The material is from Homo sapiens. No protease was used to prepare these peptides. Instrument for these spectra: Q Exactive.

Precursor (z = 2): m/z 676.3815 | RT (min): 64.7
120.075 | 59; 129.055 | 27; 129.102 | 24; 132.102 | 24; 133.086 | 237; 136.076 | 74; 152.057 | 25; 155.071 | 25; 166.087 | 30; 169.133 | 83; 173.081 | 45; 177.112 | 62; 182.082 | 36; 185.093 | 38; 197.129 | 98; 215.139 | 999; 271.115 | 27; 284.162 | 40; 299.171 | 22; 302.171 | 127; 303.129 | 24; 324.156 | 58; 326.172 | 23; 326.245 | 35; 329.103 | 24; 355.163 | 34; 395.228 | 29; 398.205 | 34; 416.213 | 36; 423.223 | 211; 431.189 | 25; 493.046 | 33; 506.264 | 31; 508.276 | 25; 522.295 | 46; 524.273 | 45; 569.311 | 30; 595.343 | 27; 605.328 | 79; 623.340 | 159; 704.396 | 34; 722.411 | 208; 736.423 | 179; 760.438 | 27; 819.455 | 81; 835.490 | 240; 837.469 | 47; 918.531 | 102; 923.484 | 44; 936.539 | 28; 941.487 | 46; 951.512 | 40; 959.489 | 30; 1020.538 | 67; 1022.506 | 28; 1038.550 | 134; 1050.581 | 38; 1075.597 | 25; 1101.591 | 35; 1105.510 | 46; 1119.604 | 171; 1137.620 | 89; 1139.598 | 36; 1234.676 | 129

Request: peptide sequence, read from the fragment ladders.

The precursor's neutral mass is 1350.748 Da, given m/z 676.3815 and charge 2+.

In the y series, reading runs from the C-terminus and begins at water plus a proton (19.018):
y2 215.139: +196.121 = a mass that would fit P + V
y3 302.171: +87.032 = S
y4 416.213: +114.042 = N
From the last y ion up to MH+: 935.54 = an unassigned stretch

Stepping through the b ions from the N-terminus, beginning from a proton (1.007):
b2 197.129: +196.122 = a mass that would fit P + V
b4 423.223: +226.094 = a mass that would fit E + P
b5 522.295: +99.072 = V
b6 623.340: +101.045 = T
b7 722.411: +99.071 = V
b8 835.490: +113.079 = L/I
b9 936.539: +101.049 = T
b10 1050.581: +114.042 = N
b11 1137.620: +87.039 = S
b12 1234.676: +97.056 = P
What is left from the last b ion to MH+ less water: 99.07 = V

That gives <196.122><226.094>VTVLTNSPV; these steps do not settle the rest. L stands for leucine or isoleucine, which have the same mass.

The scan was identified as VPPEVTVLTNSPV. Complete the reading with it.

Gap 196.122 -> VP (196.121)
Gap 226.094 -> PE (226.095)
The peptide's calculated mass is 1350.739 Da.

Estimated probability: 0.99
Labelled peaks:
215.139  y2
835.490  b8
423.223  b4
722.411  b7
1119.604  b11-H2O
623.340  b6
1234.676  b12
302.171  y3
918.531  b9-H2O
197.129  b2
1137.620  b11
169.133  a2
605.328  b6-H2O
324.156  internal-PPE
522.295  b5
524.273  internal-PPEVT
284.162  y3-H2O
185.093  internal-SP
1050.581  b10
416.213  y4
398.205  y4-H2O
704.396  b7-H2O
395.228  a4
936.539  b9
595.343  a6
303.129  internal-TNS
326.172  internal-PEV